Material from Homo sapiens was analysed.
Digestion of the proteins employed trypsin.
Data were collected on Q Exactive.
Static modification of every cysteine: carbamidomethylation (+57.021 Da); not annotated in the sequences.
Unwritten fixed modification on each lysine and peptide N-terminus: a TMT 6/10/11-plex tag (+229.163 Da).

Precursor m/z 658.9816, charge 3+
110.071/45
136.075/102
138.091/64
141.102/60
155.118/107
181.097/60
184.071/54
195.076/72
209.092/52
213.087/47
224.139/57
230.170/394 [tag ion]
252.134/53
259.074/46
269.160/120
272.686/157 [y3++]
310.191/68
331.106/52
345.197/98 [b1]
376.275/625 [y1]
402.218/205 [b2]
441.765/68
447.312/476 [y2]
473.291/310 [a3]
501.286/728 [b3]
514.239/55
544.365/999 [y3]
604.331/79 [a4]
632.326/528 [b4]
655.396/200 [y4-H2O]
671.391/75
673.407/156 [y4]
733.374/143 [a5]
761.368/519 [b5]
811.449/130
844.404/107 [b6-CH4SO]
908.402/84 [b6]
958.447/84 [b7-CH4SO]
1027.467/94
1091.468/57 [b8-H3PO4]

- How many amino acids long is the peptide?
  It has 13 residues.

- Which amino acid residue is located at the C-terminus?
  It is lysine (K).

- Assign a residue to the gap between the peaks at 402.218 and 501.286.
  For a gap of 99.068, the match is valine (V), with residue mass 99.068.

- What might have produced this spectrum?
  #1 DGVMEM(+15.99)NS(+79.97)IEPAK (confidence 99%)

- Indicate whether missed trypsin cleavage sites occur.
  No site was missed.